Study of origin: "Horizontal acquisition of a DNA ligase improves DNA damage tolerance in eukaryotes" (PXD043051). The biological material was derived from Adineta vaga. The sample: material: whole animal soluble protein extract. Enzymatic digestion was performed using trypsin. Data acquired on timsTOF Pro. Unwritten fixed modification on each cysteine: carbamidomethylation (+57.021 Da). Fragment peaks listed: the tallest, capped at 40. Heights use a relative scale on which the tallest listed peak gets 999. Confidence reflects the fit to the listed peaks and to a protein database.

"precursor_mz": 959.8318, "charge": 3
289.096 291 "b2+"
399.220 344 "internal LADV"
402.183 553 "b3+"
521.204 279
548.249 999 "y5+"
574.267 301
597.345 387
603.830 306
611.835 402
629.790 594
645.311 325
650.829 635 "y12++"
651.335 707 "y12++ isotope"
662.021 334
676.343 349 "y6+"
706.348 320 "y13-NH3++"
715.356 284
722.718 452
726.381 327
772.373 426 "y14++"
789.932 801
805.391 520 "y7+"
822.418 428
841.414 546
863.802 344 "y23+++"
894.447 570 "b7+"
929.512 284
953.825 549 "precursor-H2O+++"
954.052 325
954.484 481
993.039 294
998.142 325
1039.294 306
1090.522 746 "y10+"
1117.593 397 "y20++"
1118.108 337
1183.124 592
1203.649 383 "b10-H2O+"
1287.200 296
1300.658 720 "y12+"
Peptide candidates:
  CQLIEHILTLLDQPLADVEKPGSCK, probability 90%
Modified residues: only the fixed ones | Calculated monoisotopic mass: 2876.4776 Da | Precursor mass error: -1.4 ppm | Explained intensity: 50% | Observed mass: 2876.474 Da